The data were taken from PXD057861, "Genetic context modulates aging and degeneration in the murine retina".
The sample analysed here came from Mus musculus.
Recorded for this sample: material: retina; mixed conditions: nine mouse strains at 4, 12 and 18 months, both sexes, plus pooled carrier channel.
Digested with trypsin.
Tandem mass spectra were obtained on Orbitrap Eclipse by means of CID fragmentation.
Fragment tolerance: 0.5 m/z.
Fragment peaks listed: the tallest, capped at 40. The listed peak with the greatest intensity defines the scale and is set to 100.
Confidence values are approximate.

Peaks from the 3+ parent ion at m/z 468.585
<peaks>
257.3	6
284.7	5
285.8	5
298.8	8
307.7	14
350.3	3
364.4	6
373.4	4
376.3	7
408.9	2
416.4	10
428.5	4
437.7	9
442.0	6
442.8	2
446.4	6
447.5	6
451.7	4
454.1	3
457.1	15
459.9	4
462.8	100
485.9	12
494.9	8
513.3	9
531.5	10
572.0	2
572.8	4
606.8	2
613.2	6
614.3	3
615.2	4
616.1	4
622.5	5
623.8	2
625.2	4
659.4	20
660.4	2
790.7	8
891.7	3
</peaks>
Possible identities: {"(+304.21)-AHTMQDLQR": "99%"}
Elemental formula: C52[13C]7H99N17[15N]2O18S
Backbone bonds with an ion: 6 of 8
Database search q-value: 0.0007
Organism: Mus musculus
Observed mass: 1402.733 Da
Specificity: one end was not made by the enzyme
Interpreted peaks: 307.7 = b3 2+; 373.4 = b4 2+; 376.3 = b1; 416.4 = y3; 437.7 = b5 2+ or y7-H2O 2+; 446.4 = y7 2+; 462.8 = precursor-H2O 3+; 485.9 = b6-H2O 2+; 494.9 = b6 2+; 513.3 = b2; 531.5 = y4; 659.4 = y5; 660.4 = y5 isotope; 790.7 = y6; 891.7 = y7